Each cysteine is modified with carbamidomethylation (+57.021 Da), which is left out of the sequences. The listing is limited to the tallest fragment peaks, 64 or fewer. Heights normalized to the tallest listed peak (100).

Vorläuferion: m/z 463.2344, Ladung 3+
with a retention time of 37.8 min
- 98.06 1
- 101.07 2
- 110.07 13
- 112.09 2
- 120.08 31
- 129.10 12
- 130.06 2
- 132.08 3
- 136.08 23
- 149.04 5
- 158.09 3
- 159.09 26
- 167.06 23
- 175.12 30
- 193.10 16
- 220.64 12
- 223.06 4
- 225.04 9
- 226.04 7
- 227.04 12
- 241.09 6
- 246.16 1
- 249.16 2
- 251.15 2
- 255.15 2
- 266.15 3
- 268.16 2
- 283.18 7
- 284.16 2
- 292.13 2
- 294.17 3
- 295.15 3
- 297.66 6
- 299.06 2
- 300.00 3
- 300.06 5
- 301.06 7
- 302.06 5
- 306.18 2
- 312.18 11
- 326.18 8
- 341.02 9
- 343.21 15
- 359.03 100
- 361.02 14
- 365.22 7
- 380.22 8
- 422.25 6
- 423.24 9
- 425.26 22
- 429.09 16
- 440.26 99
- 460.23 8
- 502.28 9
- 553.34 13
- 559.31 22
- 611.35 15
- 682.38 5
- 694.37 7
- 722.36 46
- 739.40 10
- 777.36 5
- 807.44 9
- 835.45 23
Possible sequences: {"KNDGSFGAWLHR": 0.99}
Chemical formula: C62H90N20O17
Theoretical neutral mass: 1386.6793 Da
Error: +1.5 ppm
Matched intensity: 23%
Bond coverage: 6 of 11
Source protein: Complement C4-B (C4b, P01029)
Species: Mus musculus
Peak annotations: 110.07 -> immonium H, 112.09 -> immonium R-NH3, 120.08 -> immonium F, 158.09 -> y1-NH3, 159.09 -> immonium W, 175.12 -> y1, 294.17 -> y2-H2O, 295.15 -> y2-NH3, 297.66 -> y4-NH3^2, 306.18 -> y4^2, 312.18 -> y2, 425.26 -> y3, 611.35 -> y4, 682.38 -> y5, 739.40 -> y6, 777.36 -> b8

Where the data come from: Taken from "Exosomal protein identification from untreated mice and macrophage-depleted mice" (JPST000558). The material is from Mus musculus. The study asks which proteins on plasma-derived exosomes may relate to exosome clearance, which is delayed in mice lacking macrophages. Exosomes from the plasma of macrophage-depleted mice and of untreated control mice were compared by proteomics, with three samples per group. Exosomes isolated from mouse plasma; proteomic LC-MS/MS on a Q Exactive. Sample conditions: material: plasma-derived exosomes; treatment: macrophage depletion. The protease here was trypsin. Spectra from Q Exactive.